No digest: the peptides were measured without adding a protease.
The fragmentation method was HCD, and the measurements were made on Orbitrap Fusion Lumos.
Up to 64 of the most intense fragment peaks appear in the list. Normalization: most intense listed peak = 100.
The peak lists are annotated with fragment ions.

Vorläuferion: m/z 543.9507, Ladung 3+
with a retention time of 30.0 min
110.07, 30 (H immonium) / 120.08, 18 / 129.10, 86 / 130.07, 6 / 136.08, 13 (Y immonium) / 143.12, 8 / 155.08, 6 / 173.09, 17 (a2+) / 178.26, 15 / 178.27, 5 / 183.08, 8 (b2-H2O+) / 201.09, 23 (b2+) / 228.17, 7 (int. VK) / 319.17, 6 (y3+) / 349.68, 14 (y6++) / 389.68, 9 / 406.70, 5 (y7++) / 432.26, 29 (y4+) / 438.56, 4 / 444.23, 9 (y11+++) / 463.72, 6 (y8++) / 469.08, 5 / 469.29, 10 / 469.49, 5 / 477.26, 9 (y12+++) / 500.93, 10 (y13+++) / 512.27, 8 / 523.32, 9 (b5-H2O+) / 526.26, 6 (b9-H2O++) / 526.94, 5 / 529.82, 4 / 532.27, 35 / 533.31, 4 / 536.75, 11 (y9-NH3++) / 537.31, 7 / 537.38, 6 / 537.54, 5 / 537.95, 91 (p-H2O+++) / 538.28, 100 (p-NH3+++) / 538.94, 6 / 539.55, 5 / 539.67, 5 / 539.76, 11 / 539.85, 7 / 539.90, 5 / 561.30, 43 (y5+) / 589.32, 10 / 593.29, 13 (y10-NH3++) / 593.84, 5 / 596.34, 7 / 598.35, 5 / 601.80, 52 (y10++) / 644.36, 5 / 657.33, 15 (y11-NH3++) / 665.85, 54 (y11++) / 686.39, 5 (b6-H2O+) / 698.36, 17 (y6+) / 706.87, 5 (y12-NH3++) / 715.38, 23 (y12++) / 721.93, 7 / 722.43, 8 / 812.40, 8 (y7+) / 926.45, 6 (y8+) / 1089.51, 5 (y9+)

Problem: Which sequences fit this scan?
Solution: EAVKLYNNHEIRSG [very strong, 99%]